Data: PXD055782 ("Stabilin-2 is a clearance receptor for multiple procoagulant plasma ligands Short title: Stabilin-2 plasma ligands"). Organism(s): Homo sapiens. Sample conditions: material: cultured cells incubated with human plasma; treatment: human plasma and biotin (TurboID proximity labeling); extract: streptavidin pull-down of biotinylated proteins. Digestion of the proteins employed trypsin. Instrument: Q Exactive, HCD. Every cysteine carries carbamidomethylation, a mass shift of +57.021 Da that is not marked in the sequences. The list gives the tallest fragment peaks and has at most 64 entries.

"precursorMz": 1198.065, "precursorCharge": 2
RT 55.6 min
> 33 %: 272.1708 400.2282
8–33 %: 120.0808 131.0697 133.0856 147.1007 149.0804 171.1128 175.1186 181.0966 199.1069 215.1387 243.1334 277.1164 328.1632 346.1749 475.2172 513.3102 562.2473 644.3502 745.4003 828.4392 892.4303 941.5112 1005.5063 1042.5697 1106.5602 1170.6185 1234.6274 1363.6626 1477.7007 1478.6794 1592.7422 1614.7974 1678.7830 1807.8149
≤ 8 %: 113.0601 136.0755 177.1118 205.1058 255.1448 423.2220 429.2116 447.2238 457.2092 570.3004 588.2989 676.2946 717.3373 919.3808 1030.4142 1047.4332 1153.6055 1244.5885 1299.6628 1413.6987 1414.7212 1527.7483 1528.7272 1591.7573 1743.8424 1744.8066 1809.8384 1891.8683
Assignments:
ion	m/z
y1 +R	175.1186
y2 +P	272.1708
y3 +Q	400.2282
y4 +L	513.3102
y5 +M	644.3502
y6 +T	745.4003
y7 +M(+15.99)	892.4303
y8 +I	1005.5063
y9 +T	1106.5602
y10 +Q	1234.6274
y11 +E	1363.6626
y12 +N	1477.7007
y13 +N	1591.7573
y14 +S	1678.7830
y15 +E	1807.8149
b2 +LE	243.1334
b5 +PTF	588.2989
b6 +E	717.3373
y2-NH3	255.1448
y7-CH4SO	828.4392
y8-CH4SO	941.5112
y9-CH4SO	1042.5697
y10-CH4SO	1170.6185
y11-CH4SO	1299.6628
y12-CH4SO	1413.6987
y13-CH4SO	1527.7483
b4-H2O	423.2220
a2	215.1387
internal-PT-CO	171.1128
internal-PT-H2O	181.0966
internal-PT	199.1069
internal-FE	277.1164
internal-PTF-H2O	328.1632
internal-PTF	346.1749
internal-EPTF	475.2172
internal-PTFES	562.2473
immonium F	120.0808
Peptide candidates:
- LEPTFESNNEQTIM(+15.99)TMLQPR - very strong
Modifications: oxidation on M14; Chemical formula: C101H163N27O36S2; Calculated mass: 2394.1195 Da; Cleavages seen: 16 of 19; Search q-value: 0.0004; Source protein: Stabilin-2 (STAB2, Q8WWQ8); Location: 508-527; Observed mass: 2394.115 Da; Order taken from the database: L1-E2, P3-F5